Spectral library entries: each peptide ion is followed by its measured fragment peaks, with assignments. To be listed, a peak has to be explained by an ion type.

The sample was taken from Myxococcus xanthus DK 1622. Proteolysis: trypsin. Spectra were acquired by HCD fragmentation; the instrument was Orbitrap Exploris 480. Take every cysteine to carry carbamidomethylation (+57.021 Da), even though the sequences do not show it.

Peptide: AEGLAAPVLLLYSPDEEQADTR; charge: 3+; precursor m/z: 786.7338
* 1060.455, 100 y9+
* 1147.485, 57 y10+
* 530.731, 52 y9++
* 1310.549, 50 y11+
* 276.167, 35 y2+
* 935.555, 28 b10+
* 822.469, 25 b9+
* 258.109, 25 b3+
* 574.246, 23 y10++
* 1423.637, 16 y12+
* 343.198, 16 a4+
* 590.294, 16 y5+
* 848.376, 15 y7+
* 963.396, 14 y8+
* 1048.641, 13 b11+
* 423.296, 13 internal PVLL
* 310.212, 12 internal PVL
* 719.332, 12 y6+
* 513.266, 11 b6+
* 536.383, 10 internal PVLLL
* 462.231, 9 y4+
* 709.386, 8 b8+
* 371.192, 8 b4+
* 442.230, 7 b5+
* 1536.724, 6 y13+
* 268.167, 6 internal APV
* 485.272, 5 a6+
* 699.447, 5 internal PVLLLY
* 424.220, 5 b5-H2O+
* 342.129, 5 internal PDE
* 414.235, 4 a5+
* 1292.538, 4 y11-H2O+
* 391.194, 4 y3+
* 329.146, 4 internal EQA
* 1649.818, 4 y14+
* 471.173, 4 internal PDEE
* 914.468, 4 y16-H2O++
Estimated confidence: high, 99%

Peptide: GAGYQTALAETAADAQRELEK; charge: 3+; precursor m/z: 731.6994
* 858.943, 100 y16++
* 922.977, 58 y17++
* 808.417, 58 y15++
* 914.460, 43 y17-NH3++
* 321.155, 42 a4+
* 773.401, 38 y14++ isotope
* 716.360, 36 y13++
* 772.897, 36 y14++
* 1033.524, 24 y19++ isotope
* 1033.019, 16 y19++
* 349.151, 16 b4+
* 616.323, 16 y11++
* 913.969, 14 y17-H2O++
* 849.949, 14 y16-H2O++
* 1059.555, 11 y9+
* 1231.643, 11 y11+
* 988.524, 10 y8+
* 680.846, 10 y12++
* 1004.525, 9 y18++
* 292.129, 8 internal AGY
* 1024.525, 7 y19-NH3++
* 855.488, 7 y7-H2O+
Estimated confidence: high, 99%

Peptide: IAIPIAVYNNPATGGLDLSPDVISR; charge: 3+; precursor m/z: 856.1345
* 686.386, 100 y6+
* 773.415, 95 y7+
* 1001.524, 67 y9+
* 886.496, 45 y8+
* 1228.653, 37 y12+
* 1329.713, 33 y13+
* 749.402, 27 y15++
* 678.460, 22 b7+
* 381.251, 20 internal PIAV
* 474.302, 17 y4+
* 282.180, 16 internal AIP
* 1171.634, 16 y11+
* 1497.786, 15 y15+
* 1069.618, 15 b10+
* 579.395, 15 b6+
* 375.237, 13 y3+
* 1114.614, 11 y10+
* 262.151, 10 y2+
* 298.213, 9 b3+
Estimated confidence: high, 99%